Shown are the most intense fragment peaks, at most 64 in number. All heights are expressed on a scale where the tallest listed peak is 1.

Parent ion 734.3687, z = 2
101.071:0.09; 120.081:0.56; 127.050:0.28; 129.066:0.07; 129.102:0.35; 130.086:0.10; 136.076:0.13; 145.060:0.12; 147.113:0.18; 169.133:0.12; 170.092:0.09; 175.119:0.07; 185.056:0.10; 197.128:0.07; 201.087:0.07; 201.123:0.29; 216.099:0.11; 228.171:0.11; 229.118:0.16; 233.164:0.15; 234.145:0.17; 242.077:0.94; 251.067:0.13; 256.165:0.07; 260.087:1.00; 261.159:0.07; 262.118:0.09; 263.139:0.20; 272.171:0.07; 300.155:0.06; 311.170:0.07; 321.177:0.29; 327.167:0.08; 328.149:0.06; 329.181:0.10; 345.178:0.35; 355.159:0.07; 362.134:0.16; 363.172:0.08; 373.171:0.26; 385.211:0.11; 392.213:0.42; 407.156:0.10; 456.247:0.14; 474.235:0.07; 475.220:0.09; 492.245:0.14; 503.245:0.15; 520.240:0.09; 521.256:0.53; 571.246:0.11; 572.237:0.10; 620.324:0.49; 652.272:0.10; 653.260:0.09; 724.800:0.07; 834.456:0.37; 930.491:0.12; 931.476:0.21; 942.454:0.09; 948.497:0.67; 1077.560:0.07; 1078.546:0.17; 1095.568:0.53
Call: GSDLFNTLVEASSK
Conf.: 99%
Molecular formula: C63H102N16O24
Calculated mass: 1466.7253 Da
Mass error: -1.7 ppm
Protein match: Protein disulfide-isomerase (D9Q98_003710, A0A9D4YZ20)
Taxon: Chlorella vulgaris
Measured neutral mass: 1466.723 Da
What each peak is:
101.071:0.09 ?; 120.081:0.56 immonium F; 127.050:0.28 b(2)-H2O; 129.066:0.07 ?; 129.102:0.35 y(1)-H2O; 130.086:0.10 y(1)-NH3; 136.076:0.13 ?; 145.060:0.12 b(2); 147.113:0.18 y(1); 169.133:0.12 ?; 170.092:0.09 ?; 175.119:0.07 ?; 185.056:0.10 ?; 197.128:0.07 ?; 201.087:0.07 internal-EA; 201.123:0.29 internal-DL-CO; 216.099:0.11 internal-NT; 228.171:0.11 ?; 229.118:0.16 internal-DL; 233.164:0.15 internal-LF-CO; 234.145:0.17 y(2); 242.077:0.94 b(3)-H2O; 251.067:0.13 ?; 256.165:0.07 ?; 260.087:1.00 b(3); 261.159:0.07 internal-LF; 262.118:0.09 internal-FN; 263.139:0.20 ?; 272.171:0.07 ?; 300.155:0.06 internal-VEA; 311.170:0.07 internal-NTL-H2O; 321.177:0.29 y(3); 327.167:0.08 ?; 328.149:0.06 ?; 329.181:0.10 internal-NTL; 345.178:0.35 a(4); 355.159:0.07 b(4)-H2O; 362.134:0.16 ?; 363.172:0.08 ?; 373.171:0.26 b(4); 385.211:0.11 ?; 392.213:0.42 y(4); 407.156:0.10 ?; 456.247:0.14 ?; 474.235:0.07 ?; 475.220:0.09 ?; 492.245:0.14 a(5); 503.245:0.15 y(5)-H2O; 520.240:0.09 b(5); 521.256:0.53 y(5); 571.246:0.11 ?; 572.237:0.10 ?; 620.324:0.49 y(6); 652.272:0.10 ?; 653.260:0.09 ?; 724.800:0.07 ?; 834.456:0.37 y(8); 930.491:0.12 y(9)-H2O; 931.476:0.21 y(9)-NH3; 942.454:0.09 ?; 948.497:0.67 y(9); 1077.560:0.07 y(10)-H2O; 1078.546:0.17 y(10)-NH3; 1095.568:0.53 y(10)

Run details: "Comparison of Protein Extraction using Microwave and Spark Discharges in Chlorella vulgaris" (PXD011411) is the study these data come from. Derived from Chlorella vulgaris. Recorded for this sample: material: whole cells; treatment: spark discharge; extract: pellet; time: directly processed. Protease for the digest: trypsin. Setup: Q Exactive, HCD.